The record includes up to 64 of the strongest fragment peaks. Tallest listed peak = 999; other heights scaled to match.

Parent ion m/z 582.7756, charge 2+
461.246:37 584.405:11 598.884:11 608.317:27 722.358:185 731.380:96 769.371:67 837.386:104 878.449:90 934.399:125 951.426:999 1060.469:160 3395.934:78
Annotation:
y4: 461.25
y5: 608.32
y6: 722.36
y7: 837.39
y8: 951.43
y8-NH3: 934.40
Best candidate: NVNDNFSAQR
Probability: 99%
Error: +4.0 ppm | Bonds covered: 5 of 9 | From protein: V-type ATP synthase alpha chain (atpA, Q184E7)

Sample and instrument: Origin (species): Clostridioides difficile 630. The study compares the proteomes of Peptoclostridium difficile vegetative cells and spores. 15N-labelled vegetative cells are mixed with unlabelled spores for relative quantification of proteins shared or specific to each cell form. The sample: strain: 630; method: 15N metabolic labelling; ZIC-HILIC fractionation; nanoLC FT-ICR MS/MS. Digested with trypsin.